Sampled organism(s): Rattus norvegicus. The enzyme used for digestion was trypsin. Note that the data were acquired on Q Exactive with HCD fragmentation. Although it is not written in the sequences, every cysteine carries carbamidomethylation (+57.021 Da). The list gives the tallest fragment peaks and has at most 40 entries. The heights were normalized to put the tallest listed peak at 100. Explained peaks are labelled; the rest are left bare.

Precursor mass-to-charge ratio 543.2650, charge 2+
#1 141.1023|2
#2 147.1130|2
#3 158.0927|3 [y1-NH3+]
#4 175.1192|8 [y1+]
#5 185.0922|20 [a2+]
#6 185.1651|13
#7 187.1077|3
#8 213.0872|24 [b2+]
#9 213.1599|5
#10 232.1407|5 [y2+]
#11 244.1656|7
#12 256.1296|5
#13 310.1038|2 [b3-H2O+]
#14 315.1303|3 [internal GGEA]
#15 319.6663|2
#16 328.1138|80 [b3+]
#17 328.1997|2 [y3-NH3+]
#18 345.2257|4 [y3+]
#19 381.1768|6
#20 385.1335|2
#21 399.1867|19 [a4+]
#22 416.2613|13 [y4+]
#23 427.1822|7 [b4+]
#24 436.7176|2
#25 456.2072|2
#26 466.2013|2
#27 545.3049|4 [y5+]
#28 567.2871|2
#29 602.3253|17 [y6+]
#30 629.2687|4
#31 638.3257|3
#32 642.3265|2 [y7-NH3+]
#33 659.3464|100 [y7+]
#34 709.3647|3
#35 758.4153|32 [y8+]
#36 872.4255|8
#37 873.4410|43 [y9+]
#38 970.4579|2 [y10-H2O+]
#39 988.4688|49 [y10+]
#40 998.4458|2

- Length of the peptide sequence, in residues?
  Number of residues: 11.

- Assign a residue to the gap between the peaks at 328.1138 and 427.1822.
  A gap of 99.0684 fits valine (V), residue mass 99.0684.

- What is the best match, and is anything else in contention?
  * PDDVGGEALGR, 99%

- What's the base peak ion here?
  For m/z 659.3464, the assignment is y7+: the last 7 residues (GGEALGR), charge 1+.

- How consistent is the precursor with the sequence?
  The computed m/z is 543.2647; the error is therefore +0.5 ppm.

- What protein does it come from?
  Hemoglobin subunit beta-1 (Hbb, P02091), residues 21 to 31 (other genes whose proteins hold it: 1).